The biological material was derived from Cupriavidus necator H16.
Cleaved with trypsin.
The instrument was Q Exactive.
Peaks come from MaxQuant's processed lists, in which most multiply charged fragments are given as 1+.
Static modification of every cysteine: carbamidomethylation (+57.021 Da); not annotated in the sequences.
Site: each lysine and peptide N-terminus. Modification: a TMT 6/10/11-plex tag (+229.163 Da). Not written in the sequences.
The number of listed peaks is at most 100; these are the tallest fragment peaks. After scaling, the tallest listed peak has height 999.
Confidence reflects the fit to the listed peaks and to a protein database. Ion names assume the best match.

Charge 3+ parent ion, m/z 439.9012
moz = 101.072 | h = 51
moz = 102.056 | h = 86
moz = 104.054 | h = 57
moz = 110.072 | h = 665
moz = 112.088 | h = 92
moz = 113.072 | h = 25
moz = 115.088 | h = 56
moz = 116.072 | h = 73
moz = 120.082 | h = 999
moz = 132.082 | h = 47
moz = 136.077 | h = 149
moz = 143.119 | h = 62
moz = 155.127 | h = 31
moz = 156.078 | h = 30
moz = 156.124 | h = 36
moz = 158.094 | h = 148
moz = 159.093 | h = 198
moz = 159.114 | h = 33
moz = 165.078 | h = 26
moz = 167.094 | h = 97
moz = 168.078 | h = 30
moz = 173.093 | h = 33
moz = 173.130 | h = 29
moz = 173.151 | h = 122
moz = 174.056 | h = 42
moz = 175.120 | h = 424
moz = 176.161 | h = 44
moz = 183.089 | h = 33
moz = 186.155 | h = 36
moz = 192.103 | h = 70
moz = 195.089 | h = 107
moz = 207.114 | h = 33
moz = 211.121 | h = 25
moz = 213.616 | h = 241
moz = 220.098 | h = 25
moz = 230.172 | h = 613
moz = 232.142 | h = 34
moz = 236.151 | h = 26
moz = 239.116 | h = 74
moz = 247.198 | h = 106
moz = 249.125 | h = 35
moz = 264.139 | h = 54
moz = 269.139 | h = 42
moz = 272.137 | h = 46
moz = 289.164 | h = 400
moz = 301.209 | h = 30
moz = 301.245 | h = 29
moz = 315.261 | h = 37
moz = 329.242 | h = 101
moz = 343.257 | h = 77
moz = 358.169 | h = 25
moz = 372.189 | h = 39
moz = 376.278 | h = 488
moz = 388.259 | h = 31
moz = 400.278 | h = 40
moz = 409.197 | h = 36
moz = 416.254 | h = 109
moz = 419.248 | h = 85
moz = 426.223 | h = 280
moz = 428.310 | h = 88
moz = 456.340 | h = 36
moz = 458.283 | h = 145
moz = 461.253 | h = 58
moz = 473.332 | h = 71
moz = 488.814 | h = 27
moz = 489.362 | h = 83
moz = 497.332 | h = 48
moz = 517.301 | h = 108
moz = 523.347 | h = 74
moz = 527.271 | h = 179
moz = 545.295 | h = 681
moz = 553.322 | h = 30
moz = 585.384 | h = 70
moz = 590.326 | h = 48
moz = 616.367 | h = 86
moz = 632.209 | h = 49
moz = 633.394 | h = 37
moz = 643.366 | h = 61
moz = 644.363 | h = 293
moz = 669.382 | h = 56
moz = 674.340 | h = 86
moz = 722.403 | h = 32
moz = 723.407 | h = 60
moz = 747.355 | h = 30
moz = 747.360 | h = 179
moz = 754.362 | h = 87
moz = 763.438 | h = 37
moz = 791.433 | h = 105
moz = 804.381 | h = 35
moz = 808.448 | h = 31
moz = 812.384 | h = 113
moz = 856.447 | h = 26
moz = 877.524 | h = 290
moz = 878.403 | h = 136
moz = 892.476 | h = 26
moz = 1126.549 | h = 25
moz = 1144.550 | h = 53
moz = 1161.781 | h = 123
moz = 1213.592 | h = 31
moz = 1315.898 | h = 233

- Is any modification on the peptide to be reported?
  No, there is none to report.

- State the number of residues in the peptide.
  Number of residues: 9.

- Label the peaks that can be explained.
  {"175.120": "y1", "232.142": "y2", "289.164": "y3", "426.223": "y4", "213.616": "y4^2", "527.271": "y5", "264.139": "y5^2", "674.340": "y6", "416.254": "b1", "545.295": "b2", "644.363": "b3", "791.433": "b4", "892.476": "b5", "158.094": "y1-17", "272.137": "y3-17", "409.197": "y4-17", "388.259": "a1", "517.301": "a2", "616.367": "a3", "763.438": "a4", "167.094": "int HG-28", "195.089": "int HG", "211.121": "int TH-28", "239.116": "int TH", "249.125": "int FT", "102.056": "imm E", "110.072": "imm H", "112.088": "imm R-17", "120.082": "imm F", "159.093": "imm W", "230.172": "whole tag"}

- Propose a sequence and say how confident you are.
  WEVFTHGGR
Confidence: firm, 99%

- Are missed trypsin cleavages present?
  No.

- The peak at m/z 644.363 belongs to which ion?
  m/z 644.363 is identified as b3, representing the first 3 residues (WEV), charge 1+.

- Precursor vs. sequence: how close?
  Calculated m/z 439.9016 implies an error of -0.8 ppm.

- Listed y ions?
  y1, y2, y3, y4, y5 and y6.